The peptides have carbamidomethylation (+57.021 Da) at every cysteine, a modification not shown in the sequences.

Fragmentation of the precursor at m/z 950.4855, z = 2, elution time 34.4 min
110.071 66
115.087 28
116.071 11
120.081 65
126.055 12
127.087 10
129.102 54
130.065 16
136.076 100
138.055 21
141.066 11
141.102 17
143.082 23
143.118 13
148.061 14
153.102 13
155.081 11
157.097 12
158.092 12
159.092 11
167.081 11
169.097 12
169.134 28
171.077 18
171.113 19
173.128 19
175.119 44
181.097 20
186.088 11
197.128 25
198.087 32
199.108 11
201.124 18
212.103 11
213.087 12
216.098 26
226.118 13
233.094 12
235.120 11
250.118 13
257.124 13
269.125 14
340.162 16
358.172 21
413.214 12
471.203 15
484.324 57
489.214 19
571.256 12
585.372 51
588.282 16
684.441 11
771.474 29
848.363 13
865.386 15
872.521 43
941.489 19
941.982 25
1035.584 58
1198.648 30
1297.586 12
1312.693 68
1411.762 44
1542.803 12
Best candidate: AANTMVNYYTSVTPVLR [99%]
Mods: none; Elemental formula: C84H134N22O26S; Calculated monoisotopic mass: 1898.9560 Da; Species: Homo sapiens; Neutral mass: 1898.956 Da; Cleavage: one end was not made by the enzyme; Stretches of unproven order: P14-L16
Ion assignments: 136.076 (immonium Y), 1312.693 (y_11), 1035.584 (y_9), 484.324 (y_4), 585.372 (y_5), 1411.762 (y_12), 175.119 (y_1), 872.521 (y_8), 198.087 (internal NT-H2O), 1198.648 (y_10), 771.474 (y_7), 115.087 (a_2), 169.134 (internal PV-CO), 216.098 (internal NT), 941.982 (parent-H2O++ M+1), 197.128 (internal PV), 143.082 (b_2), 358.172 (b_4), 181.097 (internal TP-H2O), 171.113 (internal TP-CO), 941.489 (parent-H2O++), 173.128 (internal VT-CO), 489.214 (b_5), 201.124 (internal VT), 340.162 (b_4-H2O), 588.282 (b_6), 471.203 (b_5-H2O), 865.386 (b_8), 257.124 (b_3), 848.363 (b_8-NH3), 158.092 (y_1-NH3), 1297.586 (b_12-H2O), 233.094 (internal TM), 1542.803 (y_13), 571.256 (b_6-NH3), 684.441 (y_6), 199.108 (internal TP), 186.088 (internal AN)

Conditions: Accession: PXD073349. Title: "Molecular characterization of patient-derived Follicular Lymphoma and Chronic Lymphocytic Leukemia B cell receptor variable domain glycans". Sample from Homo sapiens. Experimental condition: material: B cell receptor immunoglobulin (gel band); isotype: IgM. Protease for the digest: trypsin. Instrument used: Orbitrap Exploris 480.